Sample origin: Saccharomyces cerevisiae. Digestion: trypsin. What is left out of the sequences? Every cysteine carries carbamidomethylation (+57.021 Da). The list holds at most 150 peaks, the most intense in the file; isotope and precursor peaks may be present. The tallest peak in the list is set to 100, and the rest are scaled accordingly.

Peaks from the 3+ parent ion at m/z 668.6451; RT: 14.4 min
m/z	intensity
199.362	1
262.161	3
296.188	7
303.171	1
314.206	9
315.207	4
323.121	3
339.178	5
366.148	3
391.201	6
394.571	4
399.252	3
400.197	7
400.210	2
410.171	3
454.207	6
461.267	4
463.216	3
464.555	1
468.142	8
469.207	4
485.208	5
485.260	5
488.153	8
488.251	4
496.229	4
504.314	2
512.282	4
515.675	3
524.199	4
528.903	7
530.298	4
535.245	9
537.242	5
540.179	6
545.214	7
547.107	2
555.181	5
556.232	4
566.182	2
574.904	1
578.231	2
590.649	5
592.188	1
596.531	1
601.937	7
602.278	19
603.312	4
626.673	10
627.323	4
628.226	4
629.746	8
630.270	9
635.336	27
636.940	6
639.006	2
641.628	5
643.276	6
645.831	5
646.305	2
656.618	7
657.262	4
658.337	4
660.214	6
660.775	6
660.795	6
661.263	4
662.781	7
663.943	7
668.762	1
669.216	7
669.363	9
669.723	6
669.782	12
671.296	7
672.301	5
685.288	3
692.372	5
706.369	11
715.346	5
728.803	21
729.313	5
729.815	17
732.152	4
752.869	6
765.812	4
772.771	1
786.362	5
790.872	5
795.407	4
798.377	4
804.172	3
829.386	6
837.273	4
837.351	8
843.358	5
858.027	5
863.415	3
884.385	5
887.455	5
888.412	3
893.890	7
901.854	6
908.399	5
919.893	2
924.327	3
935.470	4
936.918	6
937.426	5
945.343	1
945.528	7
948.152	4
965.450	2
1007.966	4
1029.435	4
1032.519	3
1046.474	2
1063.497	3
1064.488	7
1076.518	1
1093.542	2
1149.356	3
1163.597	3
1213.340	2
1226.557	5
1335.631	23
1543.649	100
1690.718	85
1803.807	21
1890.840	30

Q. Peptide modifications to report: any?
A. Negative.

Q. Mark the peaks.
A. y(5) = 635.336, y(6) +A = 706.369, y(9) +ENN = 1063.497, y(11)^2+ +YD = 671.296, y(12)^2+ +D = 728.803, y(13) +S = 1543.649, y(14) +F = 1690.718, y(15) +L = 1803.807, y(15)^3+ = 601.937, y(16) +S = 1890.840, b(3) +ISL = 314.206, b(4) +F = 461.267, y(9)-NH3 = 1046.474, y(11)-NH3^2+ = 662.781, y(14)-NH3^2+ = 837.351, y(15)-NH3^2+ = 893.890, y(16)-H2O^2+ = 936.918, b(5)-H2O = 530.298, LFSD internal = 463.216, b(3) isotope = 315.207, y(12)^2+ isotope = 729.313, y(16)-H2O^2+ isotope = 937.426

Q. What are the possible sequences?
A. ISLFSDYDENNAHVHSR, 0.99